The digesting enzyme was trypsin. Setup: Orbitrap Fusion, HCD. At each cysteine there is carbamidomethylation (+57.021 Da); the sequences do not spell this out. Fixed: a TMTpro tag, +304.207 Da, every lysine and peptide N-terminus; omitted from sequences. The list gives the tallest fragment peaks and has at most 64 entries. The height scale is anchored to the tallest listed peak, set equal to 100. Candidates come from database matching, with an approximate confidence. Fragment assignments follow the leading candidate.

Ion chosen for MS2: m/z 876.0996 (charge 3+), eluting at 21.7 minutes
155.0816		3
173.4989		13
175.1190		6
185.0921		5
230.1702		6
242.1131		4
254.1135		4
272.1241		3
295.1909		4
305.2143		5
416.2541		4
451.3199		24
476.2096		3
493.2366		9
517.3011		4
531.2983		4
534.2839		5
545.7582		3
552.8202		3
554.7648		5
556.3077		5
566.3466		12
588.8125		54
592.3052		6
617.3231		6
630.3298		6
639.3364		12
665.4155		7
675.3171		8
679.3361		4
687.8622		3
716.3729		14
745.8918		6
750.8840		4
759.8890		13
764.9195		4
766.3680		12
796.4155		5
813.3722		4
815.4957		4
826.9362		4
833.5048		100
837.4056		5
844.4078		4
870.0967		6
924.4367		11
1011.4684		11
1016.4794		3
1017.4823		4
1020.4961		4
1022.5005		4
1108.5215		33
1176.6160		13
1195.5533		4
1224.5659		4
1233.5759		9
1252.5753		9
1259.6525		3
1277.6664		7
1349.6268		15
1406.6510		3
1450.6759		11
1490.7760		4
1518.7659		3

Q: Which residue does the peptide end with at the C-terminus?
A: R, that is, arginine.

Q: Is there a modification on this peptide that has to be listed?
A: Modifications to report: none.

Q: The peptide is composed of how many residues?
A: Peptide length = 23 residues.

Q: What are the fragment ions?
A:
mz,ion
175.1190,y1
493.2366,y5
592.3052,y6
679.3361,y7
766.3680,y8
837.4056,y9
924.4367,y10
1011.4684,y11
1108.5215,y12
554.7648,y12^2
1195.5533,y13
1252.5753,y14
1349.6268,y15
675.3171,y15^2
1450.6759,y16
295.1909,b2^2
416.2541,b4^2
531.2983,b6^2
1176.6160,b7
588.8125,b7^2
1277.6664,b8
639.3364,b8^2
687.8622,b9^2
716.3729,b10^2
1518.7659,b11
759.8890,b11^2
476.2096,y5-NH3
545.7582,y12-H2O^2
1259.6525,b8-H2O
630.3298,b8-H2O^2
750.8840,b11-H2O^2
1490.7760,a11
870.0967,prec-H2O^3
155.0816,internal PG
185.0921,internal SP
242.1131,internal PGS
254.1135,internal SPS-H2O
272.1241,internal SPS
305.2143,whole tag

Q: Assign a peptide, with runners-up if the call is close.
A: QRLETEDTPGSPSSASSVSSGSR
Estimated probability: 98%

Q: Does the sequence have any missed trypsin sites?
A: The count is 1, after R2.